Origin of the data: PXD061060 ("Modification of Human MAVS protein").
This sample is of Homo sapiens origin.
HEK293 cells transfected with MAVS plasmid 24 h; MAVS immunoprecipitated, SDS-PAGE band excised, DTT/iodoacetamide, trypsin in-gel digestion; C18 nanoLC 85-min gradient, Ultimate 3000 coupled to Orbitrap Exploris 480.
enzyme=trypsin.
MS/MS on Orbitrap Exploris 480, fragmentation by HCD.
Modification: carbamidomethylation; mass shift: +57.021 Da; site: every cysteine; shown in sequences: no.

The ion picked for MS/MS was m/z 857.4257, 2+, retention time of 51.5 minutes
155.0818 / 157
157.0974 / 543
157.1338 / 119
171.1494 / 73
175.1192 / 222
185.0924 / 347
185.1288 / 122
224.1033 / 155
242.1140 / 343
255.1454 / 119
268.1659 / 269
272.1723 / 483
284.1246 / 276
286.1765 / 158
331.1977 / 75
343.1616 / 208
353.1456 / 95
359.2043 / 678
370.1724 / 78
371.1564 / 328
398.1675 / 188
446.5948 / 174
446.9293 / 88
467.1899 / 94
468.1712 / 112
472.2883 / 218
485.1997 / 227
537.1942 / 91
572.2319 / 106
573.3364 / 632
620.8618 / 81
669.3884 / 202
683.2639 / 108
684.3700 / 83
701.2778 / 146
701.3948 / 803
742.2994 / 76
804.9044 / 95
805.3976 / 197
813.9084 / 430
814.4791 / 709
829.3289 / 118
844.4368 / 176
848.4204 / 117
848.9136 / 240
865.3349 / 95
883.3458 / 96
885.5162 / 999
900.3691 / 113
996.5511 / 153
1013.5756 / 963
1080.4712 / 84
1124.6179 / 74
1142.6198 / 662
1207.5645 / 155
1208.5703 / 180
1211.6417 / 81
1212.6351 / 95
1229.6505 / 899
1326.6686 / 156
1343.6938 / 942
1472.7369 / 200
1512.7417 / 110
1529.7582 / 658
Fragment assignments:
mz,ion
155.08,internal-PG
157.10,a2
157.13,internal-AL-CO
175.12,y1
185.09,b2
185.13,internal-AL
224.10,b3-H2O
242.11,b3
255.15,y2-NH3
272.17,y2
284.12,internal-PGE
343.16,a4
353.15,b4-H2O
359.20,y3
371.16,b4
398.17,internal-PGEN
467.19,b5-H2O
468.17,b5-NH3
472.29,y4
485.20,b5
572.23,b6
573.34,y5
683.26,b7-H2O
684.37,y6-NH3
701.28,b7
701.39,y6
804.90,y15-H2O^2+
805.40,y15-NH3^2+
813.91,y15^2+
814.48,y7
829.33,b8
848.42,precursor-H2O^2+
848.91,precursor-NH3^2+
883.35,b9-NH3
885.52,y8
900.37,b9
996.55,y9-NH3
1013.58,y9
1124.62,y10-H2O
1142.62,y10
1211.64,y11-H2O
1212.64,y11-H2O iso1
1229.65,y11
1326.67,y12-NH3
1343.69,y12
1472.74,y13
1512.74,y14-NH3
1529.76,y14
Best candidate: SPGENSEQALQTLSPR
ID confidence: firm, 99%
Molecular formula: C70H116N22O28
Monoisotopic mass: 1712.8329 Da
Precursor error: +2.3 ppm
Cleavages seen: 15 of 15
From protein: Mitochondrial antiviral-signaling protein (MAVS, Q7Z434)
Protein positions: 152-167
Protein's organism: Homo sapiens
Neutral mass: 1712.837 Da
Order not fixed by the main ion series: none